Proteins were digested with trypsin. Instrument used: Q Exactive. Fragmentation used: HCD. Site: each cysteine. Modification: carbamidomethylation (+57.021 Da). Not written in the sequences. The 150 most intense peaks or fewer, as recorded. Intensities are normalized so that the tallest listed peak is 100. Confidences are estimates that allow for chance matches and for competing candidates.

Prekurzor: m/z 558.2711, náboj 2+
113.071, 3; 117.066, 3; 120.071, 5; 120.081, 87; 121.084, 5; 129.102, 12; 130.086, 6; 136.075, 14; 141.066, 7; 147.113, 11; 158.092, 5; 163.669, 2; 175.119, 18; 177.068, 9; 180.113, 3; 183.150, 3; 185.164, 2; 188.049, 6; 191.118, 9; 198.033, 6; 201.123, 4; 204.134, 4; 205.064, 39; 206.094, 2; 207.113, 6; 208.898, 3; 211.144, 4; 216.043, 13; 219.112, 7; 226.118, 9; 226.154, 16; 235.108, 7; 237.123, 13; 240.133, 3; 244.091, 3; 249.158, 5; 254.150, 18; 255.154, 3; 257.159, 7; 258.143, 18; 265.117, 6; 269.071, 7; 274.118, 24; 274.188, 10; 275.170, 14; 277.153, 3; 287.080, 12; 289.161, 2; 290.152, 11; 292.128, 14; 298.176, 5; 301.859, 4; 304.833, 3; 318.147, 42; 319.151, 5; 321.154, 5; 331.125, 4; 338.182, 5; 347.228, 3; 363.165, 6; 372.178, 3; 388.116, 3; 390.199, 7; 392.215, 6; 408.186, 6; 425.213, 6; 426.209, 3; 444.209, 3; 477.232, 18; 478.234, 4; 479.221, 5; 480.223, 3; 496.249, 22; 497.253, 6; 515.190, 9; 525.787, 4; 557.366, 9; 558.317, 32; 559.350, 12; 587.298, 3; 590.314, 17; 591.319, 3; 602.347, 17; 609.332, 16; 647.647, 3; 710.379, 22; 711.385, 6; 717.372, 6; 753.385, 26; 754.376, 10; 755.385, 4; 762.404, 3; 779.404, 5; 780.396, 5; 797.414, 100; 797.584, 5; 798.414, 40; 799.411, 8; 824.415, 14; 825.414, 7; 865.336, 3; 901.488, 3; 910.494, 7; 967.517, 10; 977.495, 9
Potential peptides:
  GSFAYLSDQK [very high]
Chemical formula: C50H74N12O17
Mass error: -1.6 ppm
Matched intensity: 30%
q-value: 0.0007
Observed mass: 1114.528 Da
Peaks accounted for:
  147.113 y1
  275.170 y2
  390.199 y3
  477.232 y4
  590.314 y5
  753.385 y6
  824.415 y7
  292.128 b3
  363.165 b4
  129.102 y1-H2O
  130.086 y1-NH3
  257.159 y2-H2O
  258.143 y2-NH3
  274.118 b3-H2O
  117.066 a2
  331.125 int(SDQ)
  444.209 int(LSDQ)
  120.081 imm. F
  136.075 imm. Y
  121.084 imm. F isotope
  478.234 y4 isotope
  591.319 y5 isotope
  825.414 y7 isotope